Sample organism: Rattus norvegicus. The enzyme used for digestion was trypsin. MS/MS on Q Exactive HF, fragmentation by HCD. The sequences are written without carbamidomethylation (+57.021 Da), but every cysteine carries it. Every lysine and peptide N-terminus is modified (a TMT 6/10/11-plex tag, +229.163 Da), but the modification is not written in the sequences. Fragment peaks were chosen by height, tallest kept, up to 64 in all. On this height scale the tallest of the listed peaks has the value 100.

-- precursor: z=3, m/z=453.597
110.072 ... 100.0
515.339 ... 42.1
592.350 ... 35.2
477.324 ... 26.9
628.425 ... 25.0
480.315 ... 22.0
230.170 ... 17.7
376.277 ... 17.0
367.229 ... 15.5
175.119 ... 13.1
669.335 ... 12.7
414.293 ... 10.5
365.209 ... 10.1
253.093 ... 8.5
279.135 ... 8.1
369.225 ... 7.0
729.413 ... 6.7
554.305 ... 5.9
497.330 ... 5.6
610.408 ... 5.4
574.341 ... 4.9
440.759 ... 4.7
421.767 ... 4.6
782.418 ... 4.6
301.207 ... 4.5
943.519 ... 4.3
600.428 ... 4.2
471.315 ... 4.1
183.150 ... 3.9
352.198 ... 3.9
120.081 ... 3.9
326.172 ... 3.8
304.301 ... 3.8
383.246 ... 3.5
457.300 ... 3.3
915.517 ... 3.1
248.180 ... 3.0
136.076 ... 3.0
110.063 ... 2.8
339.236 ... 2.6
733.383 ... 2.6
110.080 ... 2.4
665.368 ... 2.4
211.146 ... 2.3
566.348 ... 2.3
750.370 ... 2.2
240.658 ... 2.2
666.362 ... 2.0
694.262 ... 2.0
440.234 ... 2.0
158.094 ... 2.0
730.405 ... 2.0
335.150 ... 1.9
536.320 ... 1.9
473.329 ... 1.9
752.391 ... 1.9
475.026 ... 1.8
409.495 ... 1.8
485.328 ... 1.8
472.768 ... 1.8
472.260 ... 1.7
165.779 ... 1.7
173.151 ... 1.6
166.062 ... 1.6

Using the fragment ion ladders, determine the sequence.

With a charge of 3+, the precursor at m/z 453.597 amounts to 1357.769 Da as a neutral molecule.

Reading from the C-terminal end, the y series starts at water plus a proton (19.018):
y1 175.119: +156.101 = R
y3 369.225: +194.106 = a gap consistent with P + P
y5 554.305: +185.080 = possibly A + N, or G + Q (order not shown)
y6 669.335: +115.030 = D
y7 782.418: +113.083 = L/I
From the end of the y ladder to the whole peptide (MH+): 576.36 = a gap of unknown composition

The b series is read from the N-terminus and starts from a proton (1.007):
b1 367.229: +366.222 = H with the terminal +229.16
b2 480.315: +113.086 = L/I

Joining the ladders at b 480.315 and y 782.418: 97.05 = P

So far the sequence reads HLPLD<gap 185.080><gap 194.106>R, with masses in place of the unread parts. Mass does not tell L from I, so L stands for either.

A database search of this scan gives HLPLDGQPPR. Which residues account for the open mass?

GQ accounts for the 185.080 gap (calc. 185.080).
PP accounts for the 194.106 gap (calc. 194.106).
Calculated mass 1357.767 Da; observed 1357.769 Da.

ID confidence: high
Annotation: 110.072 (Imm-H), 158.094 (y1-NH3+), 175.119 (y1+), 230.170 (whole tag), 240.658 (b2++), 326.172 (int PLD), 339.236 (a1+), 352.198 (y3-NH3+), 367.229 (b1+), 369.225 (y3+), 440.234 (y8++), 480.315 (b2+), 554.305 (y5+), 669.335 (y6+), 782.418 (y7+)
Likely co-fragmented peptide: ALTIHDTK [z=3] - 376.277 (y1+), 414.293 (b2+), 477.324 (y2+), 515.339 (b3+), 592.350 (y3+), 628.425 (b4+), 729.413 (y4+)